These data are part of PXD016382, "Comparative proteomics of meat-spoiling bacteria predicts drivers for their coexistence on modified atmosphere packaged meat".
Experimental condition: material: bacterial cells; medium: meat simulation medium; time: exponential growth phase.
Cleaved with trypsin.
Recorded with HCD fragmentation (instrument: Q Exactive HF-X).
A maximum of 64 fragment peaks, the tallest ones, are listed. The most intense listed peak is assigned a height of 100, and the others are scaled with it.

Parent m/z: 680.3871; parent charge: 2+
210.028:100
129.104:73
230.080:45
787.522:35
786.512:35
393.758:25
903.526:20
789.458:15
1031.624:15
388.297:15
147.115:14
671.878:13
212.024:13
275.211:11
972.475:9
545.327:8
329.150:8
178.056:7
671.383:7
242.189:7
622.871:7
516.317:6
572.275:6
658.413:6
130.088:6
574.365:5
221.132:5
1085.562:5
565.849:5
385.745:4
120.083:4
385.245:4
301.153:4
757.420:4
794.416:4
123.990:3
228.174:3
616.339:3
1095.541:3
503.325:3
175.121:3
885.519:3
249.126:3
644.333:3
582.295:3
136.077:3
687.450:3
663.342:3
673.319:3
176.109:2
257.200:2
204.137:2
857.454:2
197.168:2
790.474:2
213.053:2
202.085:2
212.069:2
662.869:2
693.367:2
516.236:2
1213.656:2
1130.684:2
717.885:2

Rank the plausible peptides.
DNVKDTIADLKK, 0.99

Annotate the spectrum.
y1-H2O (129.104); y1-NH3 (130.088); y1 (147.115); a2 (202.085); b2-H2O (212.069); b2-NH3 (213.053); b2 (230.080); y2-H2O (257.200); y2 (275.211); a3 (301.153); b3 (329.150); y7-H2O++ (385.745); y3 (388.297); y4 (503.325); y9++ (516.317); y10++ (565.849); b5 (572.275); y5 (574.365); y11++ (622.871); precursor-H2O++ (671.383); precursor-NH3++ (671.878); b6 (673.319); y6 (687.450); b8 (857.454); y8-H2O (885.519); y8 (903.526); b9 (972.475); y9 (1031.624); b10 (1085.562); y10 (1130.684); b11 (1213.656)

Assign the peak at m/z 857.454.
m/z 857.454 is b8: the first 8 residues (DNVKDTIA), charge 1+.

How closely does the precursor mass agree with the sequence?
Calc. m/z 680.3775, error +14.0 ppm.

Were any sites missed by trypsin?
2, after K4 and K11.

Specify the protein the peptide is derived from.
CsbD family protein (KII88_07735, A0AB35G0U0, Leuconostoc gelidum), residues 53 to 64 (not unique: other genes encoding it, 1).